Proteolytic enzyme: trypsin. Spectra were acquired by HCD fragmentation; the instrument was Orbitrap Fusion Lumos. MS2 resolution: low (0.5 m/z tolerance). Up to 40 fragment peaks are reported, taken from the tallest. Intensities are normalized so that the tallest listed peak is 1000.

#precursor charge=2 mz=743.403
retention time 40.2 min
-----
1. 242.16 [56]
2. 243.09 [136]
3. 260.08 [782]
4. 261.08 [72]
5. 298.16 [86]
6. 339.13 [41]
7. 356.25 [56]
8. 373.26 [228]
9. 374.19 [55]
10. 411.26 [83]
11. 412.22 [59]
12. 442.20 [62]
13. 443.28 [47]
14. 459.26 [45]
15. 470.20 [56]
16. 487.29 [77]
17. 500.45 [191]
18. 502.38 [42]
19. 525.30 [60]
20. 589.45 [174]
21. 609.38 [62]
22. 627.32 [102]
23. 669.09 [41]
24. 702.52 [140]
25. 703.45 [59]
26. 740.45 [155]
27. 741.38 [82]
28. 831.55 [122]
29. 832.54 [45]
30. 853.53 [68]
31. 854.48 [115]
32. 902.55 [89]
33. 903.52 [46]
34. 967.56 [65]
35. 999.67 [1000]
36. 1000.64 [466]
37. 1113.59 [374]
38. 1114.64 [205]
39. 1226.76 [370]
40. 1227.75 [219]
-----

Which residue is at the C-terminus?
That is lysine (K).

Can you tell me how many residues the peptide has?
The peptide has 13 residues.

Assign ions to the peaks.
- y4+, 502.38
- y5+ +S, 589.45
- y6+ +I, 702.52
- y7+ +E, 831.55
- y8+ +A, 902.55
- y9+ +P, 999.67
- y9++, 500.45
- y11+ +LN, 1226.76
- b2+ +MQ, 260.08
- b4+ +LN, 487.29
- y12-H2O++, 669.09
- b2-H2O+, 242.16
- b2-NH3+, 243.09
- b3-NH3+, 356.25
- b4-NH3+, 470.20
- b9-NH3+, 967.56
- a4+, 459.26
- a6+, 627.32
- b3+ or y3+, 373.26
- y10+ or b10+, 1113.59
- y6+ isotope, 703.45
- y7+ isotope, 832.54
- y8+ isotope, 903.52
- y9+ isotope, 1000.64
- y11+ isotope, 1227.75

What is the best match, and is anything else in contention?
MQLNPAEISELIK (99%)

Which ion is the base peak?
Peak m/z 999.67 -> y9+: the last 9 residues (PAEISELIK), charge 1+.

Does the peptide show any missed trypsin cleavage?
None.